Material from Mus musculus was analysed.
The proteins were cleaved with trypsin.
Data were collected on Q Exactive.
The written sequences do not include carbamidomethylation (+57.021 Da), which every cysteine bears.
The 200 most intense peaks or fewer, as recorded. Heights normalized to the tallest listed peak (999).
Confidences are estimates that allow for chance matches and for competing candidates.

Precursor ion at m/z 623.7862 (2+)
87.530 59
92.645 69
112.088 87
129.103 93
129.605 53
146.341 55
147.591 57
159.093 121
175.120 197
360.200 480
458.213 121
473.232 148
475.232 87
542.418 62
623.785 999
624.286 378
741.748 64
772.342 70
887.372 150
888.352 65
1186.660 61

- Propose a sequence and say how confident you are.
  WDRQGEDGQR - very high

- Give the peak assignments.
  immonium R-NH3 (112.088), immonium W (159.093), y1 (175.120), y3 (360.200), b3 (458.213), y8 2+ (473.232), y4 (475.232), p 2+ (623.785), p 2+ iso1 (624.286), b6 (772.342), b7 (887.372)

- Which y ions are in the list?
  y1, y3, y4 and y8.

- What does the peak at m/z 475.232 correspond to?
  m/z 475.232 corresponds to y4, i.e. the last 4 residues (DGQR), charge 1+.

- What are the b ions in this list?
  b3, b6 and b7.

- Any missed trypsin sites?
  Total missed: 1 (after R3).